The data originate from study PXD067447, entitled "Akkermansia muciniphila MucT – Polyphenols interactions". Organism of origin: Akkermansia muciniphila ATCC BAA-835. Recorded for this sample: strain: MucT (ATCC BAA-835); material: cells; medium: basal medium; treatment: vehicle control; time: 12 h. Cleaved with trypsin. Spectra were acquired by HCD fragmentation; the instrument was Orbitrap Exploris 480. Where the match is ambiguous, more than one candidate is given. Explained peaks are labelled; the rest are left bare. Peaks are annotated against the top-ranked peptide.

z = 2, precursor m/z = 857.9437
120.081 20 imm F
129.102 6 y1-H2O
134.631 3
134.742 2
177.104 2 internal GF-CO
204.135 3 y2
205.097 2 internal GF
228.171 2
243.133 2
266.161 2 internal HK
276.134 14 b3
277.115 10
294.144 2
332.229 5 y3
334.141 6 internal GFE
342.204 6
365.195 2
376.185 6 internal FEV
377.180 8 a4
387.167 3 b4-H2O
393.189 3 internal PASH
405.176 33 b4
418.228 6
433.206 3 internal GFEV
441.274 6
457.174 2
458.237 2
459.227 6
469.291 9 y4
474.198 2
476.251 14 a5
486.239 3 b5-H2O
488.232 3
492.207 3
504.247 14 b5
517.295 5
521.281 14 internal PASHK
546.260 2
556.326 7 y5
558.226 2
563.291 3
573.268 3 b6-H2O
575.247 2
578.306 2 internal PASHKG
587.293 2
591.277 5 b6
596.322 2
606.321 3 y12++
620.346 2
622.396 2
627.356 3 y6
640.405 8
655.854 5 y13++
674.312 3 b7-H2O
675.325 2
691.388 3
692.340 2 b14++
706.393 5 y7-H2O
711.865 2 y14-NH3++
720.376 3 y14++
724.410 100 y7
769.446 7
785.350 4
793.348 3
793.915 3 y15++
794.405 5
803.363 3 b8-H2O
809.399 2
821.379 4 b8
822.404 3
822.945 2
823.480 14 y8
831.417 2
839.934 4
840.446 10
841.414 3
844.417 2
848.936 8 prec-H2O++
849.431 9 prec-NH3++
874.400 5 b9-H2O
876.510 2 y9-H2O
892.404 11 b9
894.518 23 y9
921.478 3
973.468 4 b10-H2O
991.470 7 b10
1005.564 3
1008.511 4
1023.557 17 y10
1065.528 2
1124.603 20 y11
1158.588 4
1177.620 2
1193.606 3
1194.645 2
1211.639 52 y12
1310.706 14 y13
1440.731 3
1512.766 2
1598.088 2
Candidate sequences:
1. AGFEVSTEAVPASHKGK 0.99
PTMs: none
Formula: C75H119N21O25
Theoretical neutral mass: 1713.8686 Da
Mass error: +2.5 ppm
Explained intensity: 75%
Cleavages seen: 14 of 16
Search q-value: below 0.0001
Protein: MnmC-like methyltransferase domain-containing protein (Amuc_0693, B2UPZ5)
Residues: 187-203
Taxon: Akkermansia muciniphila
Neutral mass: 1713.873 Da